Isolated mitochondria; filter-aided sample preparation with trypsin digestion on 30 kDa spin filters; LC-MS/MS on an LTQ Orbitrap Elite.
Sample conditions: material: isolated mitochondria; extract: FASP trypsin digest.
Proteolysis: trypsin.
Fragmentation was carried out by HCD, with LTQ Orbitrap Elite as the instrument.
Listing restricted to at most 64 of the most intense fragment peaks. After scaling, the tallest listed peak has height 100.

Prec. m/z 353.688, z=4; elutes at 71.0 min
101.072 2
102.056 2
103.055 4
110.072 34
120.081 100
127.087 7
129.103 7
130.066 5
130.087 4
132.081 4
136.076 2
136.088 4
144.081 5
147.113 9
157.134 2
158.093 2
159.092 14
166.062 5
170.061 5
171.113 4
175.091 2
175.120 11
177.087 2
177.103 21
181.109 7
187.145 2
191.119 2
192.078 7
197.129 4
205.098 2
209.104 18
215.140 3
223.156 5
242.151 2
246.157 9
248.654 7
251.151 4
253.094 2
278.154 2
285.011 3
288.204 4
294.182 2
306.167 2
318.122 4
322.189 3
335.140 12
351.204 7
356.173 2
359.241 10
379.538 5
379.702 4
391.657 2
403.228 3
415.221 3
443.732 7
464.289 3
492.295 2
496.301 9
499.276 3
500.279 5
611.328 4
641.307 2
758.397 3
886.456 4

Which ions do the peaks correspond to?
175.120 y1 +R, 246.157 y2 +A, 359.241 y3 +I, 496.301 y4 +H, 248.654 y4++, 611.328 y5 +D, 306.167 y5++, 758.397 y6 +F, 379.702 y6++, 415.221 y7++ +A, 886.456 y8 +G, 443.732 y8++, 500.279 y9++ +L, 379.538 y10+++ +H, 205.098 b2 +GF, 158.093 y1-NH3, 177.103 a2, 171.113 LG internal, 181.109 AH-CO internal, 209.104 AH internal, 223.156 HL-CO internal, 242.151 LGA internal, 251.151 HL internal, 253.094 DH internal, 322.189 AHL internal, 356.173 FAH internal, 110.072 imm. H, 120.081 imm. F

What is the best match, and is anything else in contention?
GFAHLGAFDHIAR, high